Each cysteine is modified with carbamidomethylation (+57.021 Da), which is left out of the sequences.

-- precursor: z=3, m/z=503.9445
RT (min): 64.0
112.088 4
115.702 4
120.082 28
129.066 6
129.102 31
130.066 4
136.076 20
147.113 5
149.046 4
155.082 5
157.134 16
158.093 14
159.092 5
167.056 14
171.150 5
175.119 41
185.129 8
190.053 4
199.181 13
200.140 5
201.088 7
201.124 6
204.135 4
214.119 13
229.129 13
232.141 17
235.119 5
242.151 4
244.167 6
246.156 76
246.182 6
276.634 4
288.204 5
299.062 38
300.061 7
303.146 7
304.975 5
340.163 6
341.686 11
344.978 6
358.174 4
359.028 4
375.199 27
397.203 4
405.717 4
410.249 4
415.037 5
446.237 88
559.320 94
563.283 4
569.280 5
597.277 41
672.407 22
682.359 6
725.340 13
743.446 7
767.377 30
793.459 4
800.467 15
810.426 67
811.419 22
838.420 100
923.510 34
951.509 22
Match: YRYNIGAILAEAR
Est. probability: 99%
Theoretical neutral mass: 1508.8100 Da
Mass error: +1.1 ppm
Matched intensity: 70%
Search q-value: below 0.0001
Precursor neutral mass: 1508.812 Da
Identified fragments: 112.09: immonium R-NH3, 129.07: internal-GA, 136.08: immonium Y, 157.13: internal-AI-CO, 158.09: y1-NH3, 175.12: y1, 185.13: internal-AI, 201.09: internal-AE, 229.13: y2-NH3, 242.15: internal-IGA, 246.16: y2, 303.15: b2-NH3, 358.17: y3-NH3, 375.20: y3, 446.24: y4, 559.32: y5, 569.28: a4, 597.28: b4, 672.41: y6, 743.45: y7, 767.38: b6, 800.47: y8, 810.43: a7, 838.42: b7, 923.51: a8, 951.51: b8

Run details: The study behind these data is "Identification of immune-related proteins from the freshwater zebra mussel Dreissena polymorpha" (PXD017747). Organism(s): Dreissena polymorpha. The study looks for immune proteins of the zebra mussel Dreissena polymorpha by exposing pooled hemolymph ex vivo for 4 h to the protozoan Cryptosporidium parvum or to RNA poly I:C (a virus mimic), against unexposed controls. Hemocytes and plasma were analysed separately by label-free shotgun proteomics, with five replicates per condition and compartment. Proteolysis was carried out with trypsin. Source instrument: Q Exactive HF.